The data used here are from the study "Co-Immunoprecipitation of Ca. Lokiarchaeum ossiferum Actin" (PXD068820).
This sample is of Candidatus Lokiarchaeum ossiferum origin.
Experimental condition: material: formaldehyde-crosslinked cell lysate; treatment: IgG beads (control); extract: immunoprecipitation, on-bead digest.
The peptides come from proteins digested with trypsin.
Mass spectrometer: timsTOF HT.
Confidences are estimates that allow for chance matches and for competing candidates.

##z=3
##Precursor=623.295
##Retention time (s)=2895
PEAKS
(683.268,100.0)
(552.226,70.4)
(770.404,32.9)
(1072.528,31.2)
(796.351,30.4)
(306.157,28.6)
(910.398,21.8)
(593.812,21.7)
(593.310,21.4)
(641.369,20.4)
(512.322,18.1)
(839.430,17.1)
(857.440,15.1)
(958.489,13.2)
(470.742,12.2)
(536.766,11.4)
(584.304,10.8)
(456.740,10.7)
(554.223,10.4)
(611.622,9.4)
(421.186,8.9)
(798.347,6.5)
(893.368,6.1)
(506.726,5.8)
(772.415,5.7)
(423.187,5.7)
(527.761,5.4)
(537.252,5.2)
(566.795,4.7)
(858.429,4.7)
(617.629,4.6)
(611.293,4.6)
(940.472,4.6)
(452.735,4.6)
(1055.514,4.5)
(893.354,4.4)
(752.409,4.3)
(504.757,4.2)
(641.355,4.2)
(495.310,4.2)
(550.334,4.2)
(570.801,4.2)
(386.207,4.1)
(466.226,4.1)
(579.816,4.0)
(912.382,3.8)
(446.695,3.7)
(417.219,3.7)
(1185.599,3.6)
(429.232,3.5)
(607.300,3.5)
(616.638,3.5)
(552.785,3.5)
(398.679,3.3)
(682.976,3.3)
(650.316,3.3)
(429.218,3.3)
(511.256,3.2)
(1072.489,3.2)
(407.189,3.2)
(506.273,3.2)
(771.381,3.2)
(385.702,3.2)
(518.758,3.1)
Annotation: 306.157 -> y2, 421.186 -> y3, 552.226 -> y4, 683.268 -> y5, 796.351 -> y6, 398.679 -> y6²⁺, 910.398 -> y7, 512.322 -> b4, 641.355 -> b5, 770.404 -> b6, 385.702 -> b6²⁺, 857.440 -> b7, 429.218 -> b7²⁺, 958.489 -> b8, 1072.528 -> b9, 536.766 -> b9²⁺, 1185.599 -> b10, 593.310 -> b10²⁺, 893.368 -> y7-NH3, 446.695 -> y7-H2O²⁺, 839.430 -> b7-H2O, 940.472 -> b8-H2O, 470.742 -> b8-H2O²⁺, 1055.514 -> b9-NH3, 527.761 -> b9-H2O²⁺, 584.304 -> b10-H2O²⁺, 650.316 -> b11-NH3²⁺, 617.629 -> prec-NH3³⁺, 593.812 -> b10²⁺ 13C
Hits:
1) ERLIEESTNLMMDMR (0.99)
Modifications: none; Formula: C75H130N22O27S3; From protein: Dihydromethanophenazine:CoB--CoM heterodisulfide reductase subunit D (NEF87_004857, A0ABY6HYH4); Measured neutral mass: 1866.863 Da